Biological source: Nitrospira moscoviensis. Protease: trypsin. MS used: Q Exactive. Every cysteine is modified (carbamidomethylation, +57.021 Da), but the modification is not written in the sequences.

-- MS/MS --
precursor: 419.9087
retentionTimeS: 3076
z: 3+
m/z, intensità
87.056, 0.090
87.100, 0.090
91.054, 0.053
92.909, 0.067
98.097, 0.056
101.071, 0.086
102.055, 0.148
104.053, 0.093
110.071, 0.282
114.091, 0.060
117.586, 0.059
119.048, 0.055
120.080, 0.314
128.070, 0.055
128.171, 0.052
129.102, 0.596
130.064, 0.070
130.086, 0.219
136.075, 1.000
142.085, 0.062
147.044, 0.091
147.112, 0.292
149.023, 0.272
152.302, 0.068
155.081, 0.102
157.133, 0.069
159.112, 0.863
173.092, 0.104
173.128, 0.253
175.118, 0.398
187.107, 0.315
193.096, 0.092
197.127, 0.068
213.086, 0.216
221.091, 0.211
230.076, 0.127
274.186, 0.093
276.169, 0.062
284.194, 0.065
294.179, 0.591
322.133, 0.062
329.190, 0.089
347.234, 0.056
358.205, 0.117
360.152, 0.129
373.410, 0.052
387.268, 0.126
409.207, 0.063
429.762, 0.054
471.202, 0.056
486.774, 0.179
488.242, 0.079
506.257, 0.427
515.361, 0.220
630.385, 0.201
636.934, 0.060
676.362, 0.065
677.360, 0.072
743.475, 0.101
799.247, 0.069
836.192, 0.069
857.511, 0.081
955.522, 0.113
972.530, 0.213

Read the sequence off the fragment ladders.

The precursor ion at m/z 419.9087 carries charge 3+, so its neutral mass is 1256.704 Da.

y series, C-terminal end first, starting from the mass of water plus a proton (19.018):
y1 175.118: +156.100 = R
y2 274.186: +99.068 = V
y3 387.268: +113.082 = L/I
y4 515.361: +128.093 = K
y5 630.385: +115.024 = D
y6 743.475: +113.090 = L/I
y7 857.511: +114.036 = N
y8 972.530: +115.019 = D
Intact peptide (MH+) less the final y ion: 285.18 = a stretch that the mass alone does not identify

So far the sequence reads [gap 285.18]DNLDKLVR, with masses in place of the unread parts. L = Leu or Ile.

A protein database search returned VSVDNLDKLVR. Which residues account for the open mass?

285.18: VSV, 285.169 by calculation
Calculated mass 1256.709 Da; observed 1256.704 Da.

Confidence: secure
Assignments: y1 at 175.118, y2 at 274.186, y3 at 387.268, y4 at 515.361, y5 at 630.385, y6 at 743.475, y7 at 857.511, y8 at 972.530, y8++ at 486.774, b2 at 187.107, y8-NH3 at 955.522, a2 at 159.112, immonium N at 87.056